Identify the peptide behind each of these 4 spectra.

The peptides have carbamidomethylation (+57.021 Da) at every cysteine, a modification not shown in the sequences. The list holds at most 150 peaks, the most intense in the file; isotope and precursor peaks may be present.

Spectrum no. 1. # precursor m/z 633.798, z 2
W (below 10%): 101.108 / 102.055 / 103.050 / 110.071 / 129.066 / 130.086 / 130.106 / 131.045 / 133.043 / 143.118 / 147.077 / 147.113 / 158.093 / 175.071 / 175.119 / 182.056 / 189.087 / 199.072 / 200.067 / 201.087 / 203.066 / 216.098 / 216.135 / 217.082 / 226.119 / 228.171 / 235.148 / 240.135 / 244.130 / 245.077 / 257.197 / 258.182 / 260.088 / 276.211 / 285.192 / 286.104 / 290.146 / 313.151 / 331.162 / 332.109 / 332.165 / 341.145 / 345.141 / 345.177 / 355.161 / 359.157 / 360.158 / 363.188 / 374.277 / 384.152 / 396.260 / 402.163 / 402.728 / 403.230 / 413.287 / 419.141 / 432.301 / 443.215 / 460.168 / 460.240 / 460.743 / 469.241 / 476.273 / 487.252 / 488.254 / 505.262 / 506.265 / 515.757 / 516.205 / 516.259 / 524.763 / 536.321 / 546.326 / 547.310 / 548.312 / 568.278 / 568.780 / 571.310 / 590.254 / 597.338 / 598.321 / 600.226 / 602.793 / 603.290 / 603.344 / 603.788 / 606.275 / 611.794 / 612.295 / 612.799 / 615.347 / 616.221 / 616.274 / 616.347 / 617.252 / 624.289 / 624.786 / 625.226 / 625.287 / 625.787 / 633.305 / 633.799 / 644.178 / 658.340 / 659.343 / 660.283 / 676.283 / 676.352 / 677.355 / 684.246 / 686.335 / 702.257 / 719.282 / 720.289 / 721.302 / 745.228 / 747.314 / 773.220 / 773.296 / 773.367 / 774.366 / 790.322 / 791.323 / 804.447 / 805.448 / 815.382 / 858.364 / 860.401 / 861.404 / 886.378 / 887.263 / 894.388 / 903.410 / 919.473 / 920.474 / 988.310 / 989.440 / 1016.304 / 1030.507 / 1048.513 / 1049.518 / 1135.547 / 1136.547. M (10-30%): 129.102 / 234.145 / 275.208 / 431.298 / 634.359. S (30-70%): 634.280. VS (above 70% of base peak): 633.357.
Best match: [Acetyl]-SSEDKEAIESK at M+2 [0.90]
Intensity explained: 21%
Measured neutral mass: 1265.581 Da (M+2 peak)
Assigned peaks:
- 101.11: imm(K)
- 102.06: a1
- 129.10: y1-H2O
- 130.09: y1-NH3
- 130.11: y1-H2O 13C
- 147.11: y1
- 189.09: a2
- 199.07: b2-H2O
- 216.14: y2-H2O
- 217.08: b2
- 234.15: y2
- 235.15: y2 13C
- 332.11: internal SED
- 345.18: y3-H2O
- 363.19: y3
- 402.73: y7(2+)
- 403.23: y7(2+) 13C
- 443.22: internal EAIE
- 460.24: y8(2+)
- 460.74: y8(2+) 13C
- 476.27: y4
- 515.76: y9-H2O(2+)
- 516.26: y9-H2O(2+) 13C
- 524.76: y9(2+)
- 547.31: y5
- 548.31: y5 13C
- 568.28: y10(2+)
- 568.78: y10(2+) 13C
- 624.29: precursor-NH3(2+)
- 624.79: precursor-NH3(2+) 13C
- 625.29: precursor-NH3(2+) 13C2
- 625.79: precursor-NH3(2+) 13C3
- 658.34: y6-H2O
- 659.34: y6-H2O 13C
- 676.35: y6
- 677.36: y6 13C
- 804.45: y7
- 805.45: y7 13C
- 919.47: y8
- 920.47: y8 13C
- 1030.51: y9-H2O
- 1048.51: y9
- 1049.52: y9 13C
- 1135.55: y10
- 1136.55: y10 13C

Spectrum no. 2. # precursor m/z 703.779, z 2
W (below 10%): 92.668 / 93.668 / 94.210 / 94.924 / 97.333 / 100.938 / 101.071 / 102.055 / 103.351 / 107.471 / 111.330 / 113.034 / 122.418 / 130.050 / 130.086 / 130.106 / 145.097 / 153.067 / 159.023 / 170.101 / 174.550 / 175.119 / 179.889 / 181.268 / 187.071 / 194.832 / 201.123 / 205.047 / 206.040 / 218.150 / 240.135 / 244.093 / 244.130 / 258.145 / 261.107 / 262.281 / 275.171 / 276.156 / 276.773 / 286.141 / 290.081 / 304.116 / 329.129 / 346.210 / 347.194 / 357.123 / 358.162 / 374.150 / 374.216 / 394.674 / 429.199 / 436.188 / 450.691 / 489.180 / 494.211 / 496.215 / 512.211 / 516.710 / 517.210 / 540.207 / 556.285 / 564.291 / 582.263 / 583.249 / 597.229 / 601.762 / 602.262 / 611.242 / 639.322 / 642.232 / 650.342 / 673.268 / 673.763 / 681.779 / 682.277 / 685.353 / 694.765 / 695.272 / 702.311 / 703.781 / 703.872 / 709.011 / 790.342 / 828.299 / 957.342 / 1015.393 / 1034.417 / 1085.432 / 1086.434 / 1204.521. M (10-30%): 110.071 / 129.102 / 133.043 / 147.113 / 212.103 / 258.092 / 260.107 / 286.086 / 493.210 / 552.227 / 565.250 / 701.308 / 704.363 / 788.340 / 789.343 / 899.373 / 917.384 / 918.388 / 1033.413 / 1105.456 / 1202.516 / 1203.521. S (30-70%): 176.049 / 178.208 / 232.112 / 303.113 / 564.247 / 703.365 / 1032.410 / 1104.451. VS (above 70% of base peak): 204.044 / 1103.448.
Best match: [Acetyl]-CVADESHAGCEK at M+2 [0.90]
Intensity explained: 49%
Measured neutral mass: 1405.543 Da (M+2 peak)
Assigned peaks:
- 102.06: imm(E)
- 110.07: imm(H)
- 129.10: y1-H2O
- 130.09: y1-NH3
- 130.11: y1-H2O 13C
- 133.04: imm(C(cam))
- 147.11: y1
- 258.15: y2-H2O
- 276.16: y2
- 286.14: internal VAD
- 394.67: y7(2+)
- 436.19: y3
- 493.21: y4
- 494.21: y4 13C
- 516.71: y9(2+)
- 517.21: y9(2+) 13C
- 552.23: y10(2+)
- 564.25: y5
- 565.25: y5 13C
- 601.76: y11(2+)
- 602.26: y11(2+) 13C
- 701.31: y6
- 702.31: y6 13C
- 788.34: y7
- 789.34: y7 13C
- 790.34: y7 13C2
- 899.37: y8-H2O
- 917.38: y8
- 918.39: y8 13C
- 1015.39: y9-NH3
- 1032.41: y9
- 1033.41: y9 13C
- 1034.42: y9 13C2
- 1085.43: y10-H2O
- 1086.43: y10-H2O 13C
- 1103.45: y10
- 1104.45: y10 13C
- 1105.46: y10 13C2
- 1202.52: y11
- 1203.52: y11 13C
- 1204.52: y11 13C2

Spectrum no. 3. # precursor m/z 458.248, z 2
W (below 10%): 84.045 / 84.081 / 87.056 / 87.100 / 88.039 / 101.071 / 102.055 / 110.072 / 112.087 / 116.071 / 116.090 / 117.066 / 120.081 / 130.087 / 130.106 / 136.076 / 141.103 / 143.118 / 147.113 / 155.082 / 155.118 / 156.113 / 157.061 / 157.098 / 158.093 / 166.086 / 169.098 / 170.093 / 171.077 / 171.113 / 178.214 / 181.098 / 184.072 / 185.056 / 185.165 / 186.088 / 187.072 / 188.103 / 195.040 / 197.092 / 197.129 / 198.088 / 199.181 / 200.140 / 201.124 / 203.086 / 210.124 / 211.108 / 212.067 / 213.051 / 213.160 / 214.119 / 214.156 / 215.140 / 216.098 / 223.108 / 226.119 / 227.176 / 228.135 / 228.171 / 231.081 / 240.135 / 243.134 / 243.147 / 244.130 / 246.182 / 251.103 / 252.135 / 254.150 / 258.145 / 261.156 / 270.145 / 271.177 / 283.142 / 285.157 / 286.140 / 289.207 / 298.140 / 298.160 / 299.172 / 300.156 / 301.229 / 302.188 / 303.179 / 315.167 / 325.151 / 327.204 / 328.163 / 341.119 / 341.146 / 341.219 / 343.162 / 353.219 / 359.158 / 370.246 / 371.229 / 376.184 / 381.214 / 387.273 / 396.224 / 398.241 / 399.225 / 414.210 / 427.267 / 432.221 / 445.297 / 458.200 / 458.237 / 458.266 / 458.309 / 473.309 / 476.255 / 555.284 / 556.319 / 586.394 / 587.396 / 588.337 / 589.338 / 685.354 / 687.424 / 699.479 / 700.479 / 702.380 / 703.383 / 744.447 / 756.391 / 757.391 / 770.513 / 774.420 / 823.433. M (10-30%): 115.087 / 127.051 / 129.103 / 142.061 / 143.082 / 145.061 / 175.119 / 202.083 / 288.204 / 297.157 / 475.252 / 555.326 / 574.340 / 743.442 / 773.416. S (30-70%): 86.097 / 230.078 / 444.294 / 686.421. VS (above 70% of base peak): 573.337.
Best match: [Acetyl]-VANIVDNK at M+1 [0.90]
Intensity explained: 18%
Measured neutral mass: 914.481 Da (M+1 peak)
Assigned peaks:
- 84.08: imm(K-NH3)
- 86.10: imm(L/I)
- 87.06: imm(N)
- 87.10: imm(L/I) 13C
- 88.04: imm(D)
- 129.10: y1-H2O
- 130.09: y1-NH3
- 130.11: y1-H2O 13C
- 147.11: y1
- 243.15: y2-H2O
- 244.13: y2-NH3
- 261.16: y2
- 299.17: a3
- 359.16: y3-NH3
- 376.18: y3
- 475.25: y4
- 476.26: y4 13C
- 588.34: y5
- 589.34: y5 13C
- 685.35: y6-NH3
- 702.38: y6
- 703.38: y6 13C
- 756.39: y7-NH3
- 757.39: y7-NH3 13C
- 773.42: y7
- 774.42: y7 13C

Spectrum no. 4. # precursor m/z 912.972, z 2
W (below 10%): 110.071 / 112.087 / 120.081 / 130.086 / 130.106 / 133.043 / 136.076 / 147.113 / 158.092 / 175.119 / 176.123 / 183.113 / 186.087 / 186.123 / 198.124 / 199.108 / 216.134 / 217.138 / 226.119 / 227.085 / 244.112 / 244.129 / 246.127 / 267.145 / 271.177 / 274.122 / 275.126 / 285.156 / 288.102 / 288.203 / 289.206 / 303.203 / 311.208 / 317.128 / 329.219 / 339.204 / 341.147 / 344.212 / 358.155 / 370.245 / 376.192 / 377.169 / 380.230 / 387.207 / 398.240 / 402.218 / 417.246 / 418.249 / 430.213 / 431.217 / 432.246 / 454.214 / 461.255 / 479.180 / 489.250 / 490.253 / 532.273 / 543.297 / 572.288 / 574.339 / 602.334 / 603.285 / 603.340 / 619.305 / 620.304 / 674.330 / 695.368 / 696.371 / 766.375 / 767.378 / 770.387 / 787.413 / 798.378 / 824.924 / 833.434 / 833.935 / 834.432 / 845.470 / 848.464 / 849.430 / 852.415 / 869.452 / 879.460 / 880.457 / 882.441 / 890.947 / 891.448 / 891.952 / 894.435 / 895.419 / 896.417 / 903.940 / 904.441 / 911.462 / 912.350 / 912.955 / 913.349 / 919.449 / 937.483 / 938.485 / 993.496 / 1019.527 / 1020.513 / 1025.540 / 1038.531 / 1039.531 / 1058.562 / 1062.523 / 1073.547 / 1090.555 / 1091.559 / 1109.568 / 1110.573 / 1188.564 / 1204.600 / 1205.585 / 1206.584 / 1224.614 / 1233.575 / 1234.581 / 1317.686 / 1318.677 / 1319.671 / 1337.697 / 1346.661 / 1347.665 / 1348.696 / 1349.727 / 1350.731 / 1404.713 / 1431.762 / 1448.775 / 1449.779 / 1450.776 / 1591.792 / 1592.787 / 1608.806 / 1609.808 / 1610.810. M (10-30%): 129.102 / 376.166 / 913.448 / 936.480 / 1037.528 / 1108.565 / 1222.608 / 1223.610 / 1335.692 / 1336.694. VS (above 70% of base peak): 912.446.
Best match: SKCIINATGIFSDEIR at M+1 [0.99]
Intensity explained: 55%
Measured neutral mass: 1823.929 Da (M+1 peak)
Assigned peaks:
- 112.09: imm(R-NH3)
- 120.08: imm(F)
- 133.04: imm(C(cam))
- 158.09: y1-NH3
- 175.12: y1
- 176.12: y1 13C
- 186.09: internal NA
- 198.12: b2-H2O
- 199.11: b2-NH3
- 216.13: b2
- 217.14: b2 13C
- 246.13: internal CI-CO
- 271.18: y2-NH3
- 274.12: internal CI
- 275.13: internal CI 13C
- 288.20: y2
- 289.21: y2 13C
- 358.16: b3-H2O
- 376.17: b3
- 377.17: b3 13C
- 387.21: internal CII
- 402.22: internal KCI
- 417.25: y3
- 418.25: y3 13C
- 461.26: a4
- 479.18: internal FSDE
- 489.25: b4
- 490.25: b4 13C
- 532.27: y4
- 574.34: a5
- 602.33: b5
- 603.34: b5 13C
- 619.31: y5
- 620.30: y5 13C
- 766.38: y6
- 767.38: y6 13C
- 770.39: b7-NH3
- 787.41: b7
- 879.46: y7
- 880.46: y7 13C
- 919.45: y8-NH3
- 936.48: y8
- 937.48: y8 13C
- 938.49: y8 13C2
- 1037.53: y9
- 1038.53: y9 13C
- 1039.53: y9 13C2
- 1058.56: b10
- 1090.56: y10-H2O
- 1091.56: y10-H2O 13C
- 1108.57: y10
- 1109.57: y10 13C
- 1110.57: y10 13C2
- 1204.60: y11-H2O
- 1205.59: y11-NH3
- 1206.58: y11-NH3 13C
- 1222.61: y11
- 1223.61: y11 13C
- 1224.61: y11 13C2
- 1317.69: y12-H2O
- 1318.68: y12-NH3
- 1319.67: y12-NH3 13C
- 1335.69: y12
- 1336.69: y12 13C
- 1337.70: y12 13C2
- 1431.76: y13-NH3
- 1448.78: y13
- 1449.78: y13 13C
- 1450.78: y13 13C2
- 1591.79: y14-NH3
- 1592.79: y14-NH3 13C
- 1608.81: y14
- 1609.81: y14 13C
- 1610.81: y14 13C2

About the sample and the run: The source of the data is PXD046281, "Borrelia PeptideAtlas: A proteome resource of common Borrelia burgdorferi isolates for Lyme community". Sample source (organism): Borreliella burgdorferi. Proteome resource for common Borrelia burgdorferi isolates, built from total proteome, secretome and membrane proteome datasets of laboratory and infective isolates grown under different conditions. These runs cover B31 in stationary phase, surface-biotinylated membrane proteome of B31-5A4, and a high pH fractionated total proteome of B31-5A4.